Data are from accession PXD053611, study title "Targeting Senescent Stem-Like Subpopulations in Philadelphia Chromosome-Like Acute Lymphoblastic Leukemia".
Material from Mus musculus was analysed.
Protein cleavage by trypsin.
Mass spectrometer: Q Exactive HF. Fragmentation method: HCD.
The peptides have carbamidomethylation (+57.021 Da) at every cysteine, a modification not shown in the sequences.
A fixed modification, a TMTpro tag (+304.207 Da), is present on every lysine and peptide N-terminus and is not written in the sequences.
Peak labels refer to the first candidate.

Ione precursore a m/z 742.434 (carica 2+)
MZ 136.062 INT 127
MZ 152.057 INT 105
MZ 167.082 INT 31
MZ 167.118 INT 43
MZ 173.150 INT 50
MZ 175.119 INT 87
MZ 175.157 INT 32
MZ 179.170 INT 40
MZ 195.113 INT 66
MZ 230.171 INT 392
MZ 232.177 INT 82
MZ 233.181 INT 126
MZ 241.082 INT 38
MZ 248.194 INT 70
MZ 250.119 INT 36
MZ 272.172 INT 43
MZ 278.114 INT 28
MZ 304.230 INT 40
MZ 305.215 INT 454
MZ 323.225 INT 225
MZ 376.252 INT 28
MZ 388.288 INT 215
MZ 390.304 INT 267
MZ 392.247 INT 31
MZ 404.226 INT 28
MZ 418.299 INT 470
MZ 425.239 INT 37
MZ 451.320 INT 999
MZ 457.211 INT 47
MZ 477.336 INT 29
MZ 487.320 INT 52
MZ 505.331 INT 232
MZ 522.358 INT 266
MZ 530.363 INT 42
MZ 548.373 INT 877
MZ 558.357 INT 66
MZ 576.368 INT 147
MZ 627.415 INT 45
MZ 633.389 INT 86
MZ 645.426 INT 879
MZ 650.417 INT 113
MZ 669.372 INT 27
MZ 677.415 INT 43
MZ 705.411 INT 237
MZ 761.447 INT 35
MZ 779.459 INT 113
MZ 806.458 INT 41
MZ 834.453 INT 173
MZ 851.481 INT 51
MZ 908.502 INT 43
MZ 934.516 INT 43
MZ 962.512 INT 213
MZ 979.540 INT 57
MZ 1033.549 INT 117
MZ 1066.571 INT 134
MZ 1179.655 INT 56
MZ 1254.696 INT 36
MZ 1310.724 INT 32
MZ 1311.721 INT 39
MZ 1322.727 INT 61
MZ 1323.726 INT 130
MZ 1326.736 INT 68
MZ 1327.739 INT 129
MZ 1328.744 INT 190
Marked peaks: 305.215 whole tag | 390.304 a1 | 418.299 b1 | 451.320 y1 | 477.336 a2 | 487.320 b2-H2O | 505.331 b2 | 522.358 y2 | 548.373 a3 | 558.357 b3-H2O | 576.368 b3 | 633.389 y3-NH3 | 650.417 y3 | 677.415 a4 | 705.411 b4 | 761.447 y4-H2O | 779.459 y4 | 806.458 a5 | 834.453 b5 | 908.502 y5 | 934.516 a6 | 962.512 b6 | 979.540 y6 | 1033.549 b7 | 1066.571 y7
Top candidate: LSAEEQAK, confident, 99%
Modifications: only the fixed ones
Formula: C52[13C]14H112N12[15N]4O21
Intensity explained: 58%
Backbone bonds with an ion: 7 of 7
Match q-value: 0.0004
Taxon: Mus musculus
Neutral mass: 1482.853 Da